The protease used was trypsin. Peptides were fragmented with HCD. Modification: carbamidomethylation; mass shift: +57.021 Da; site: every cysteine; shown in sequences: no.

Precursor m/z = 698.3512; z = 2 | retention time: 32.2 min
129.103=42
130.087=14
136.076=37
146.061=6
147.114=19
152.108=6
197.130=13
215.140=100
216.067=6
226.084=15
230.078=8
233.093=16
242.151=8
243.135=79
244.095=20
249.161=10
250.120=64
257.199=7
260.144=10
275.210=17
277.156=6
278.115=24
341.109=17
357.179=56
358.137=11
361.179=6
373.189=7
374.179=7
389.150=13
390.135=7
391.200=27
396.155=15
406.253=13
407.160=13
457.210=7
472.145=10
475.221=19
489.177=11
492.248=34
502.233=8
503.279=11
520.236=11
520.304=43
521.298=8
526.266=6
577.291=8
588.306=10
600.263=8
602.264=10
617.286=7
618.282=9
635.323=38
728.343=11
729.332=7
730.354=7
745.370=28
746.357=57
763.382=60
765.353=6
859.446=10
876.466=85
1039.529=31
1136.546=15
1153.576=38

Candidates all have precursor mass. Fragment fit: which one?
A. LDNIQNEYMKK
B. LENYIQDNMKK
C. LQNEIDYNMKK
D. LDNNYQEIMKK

LENYIQDNMKK, option B. Matched b and y ions by option: 3 for A, 11 for B, 4 for C and 4 for D.

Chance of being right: 99%
Interpreted peaks:
129.103 y1-18
130.087 y1-17
136.076 Imm-Y
147.114 y1
215.140 a2
226.084 EN-18 internal
230.078 DN internal
242.151 IQ internal
243.135 b2
244.095 EN internal
249.161 YI-28 internal
250.120 NY-28 internal
257.199 y2-18
260.144 MK internal
275.210 y2
277.156 YI internal
278.115 NY internal
357.179 b3
358.137 QDN internal
373.189 y6-18^2+
389.150 ENY-18 internal
391.200 NYI internal
406.253 y3
407.160 ENY internal
489.177 QDNM internal
502.233 b4-18
577.291 y9^2+
635.323 y5
745.370 y6-18
746.357 y6-17
763.382 y6
859.446 y7-17
876.466 y7
1039.529 y8
1136.546 y9-17
1153.576 y9